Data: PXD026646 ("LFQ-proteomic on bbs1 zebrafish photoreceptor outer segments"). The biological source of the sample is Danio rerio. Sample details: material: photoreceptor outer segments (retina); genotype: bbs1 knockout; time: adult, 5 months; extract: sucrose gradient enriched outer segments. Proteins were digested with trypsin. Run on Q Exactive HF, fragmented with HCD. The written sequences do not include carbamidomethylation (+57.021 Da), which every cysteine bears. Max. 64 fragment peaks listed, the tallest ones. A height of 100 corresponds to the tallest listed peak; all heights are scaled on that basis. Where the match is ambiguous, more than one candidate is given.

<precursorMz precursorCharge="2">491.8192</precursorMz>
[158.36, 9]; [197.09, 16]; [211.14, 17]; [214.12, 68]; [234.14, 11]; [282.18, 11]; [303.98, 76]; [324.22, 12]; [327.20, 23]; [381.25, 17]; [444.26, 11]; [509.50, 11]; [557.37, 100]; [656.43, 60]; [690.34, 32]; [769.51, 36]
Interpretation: VNIVPLISK, firm
Formula: C46H83N11O12
Bond coverage: 4 of 8
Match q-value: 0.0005
From protein: Septin (septin5b, A0A8M9PTI3)
Position in protein: 180-188
Fragment assignments:
[158.36, 9] unassigned; [197.09, 16] b2-NH3; [211.14, 17] internal PL; [214.12, 68] b2; [234.14, 11] y2; [282.18, 11] unassigned; [303.98, 76] unassigned; [324.22, 12] unassigned; [327.20, 23] b3; [381.25, 17] unassigned; [444.26, 11] unassigned; [509.50, 11] unassigned; [557.37, 100] y5; [656.43, 60] y6; [690.34, 32] unassigned; [769.51, 36] y7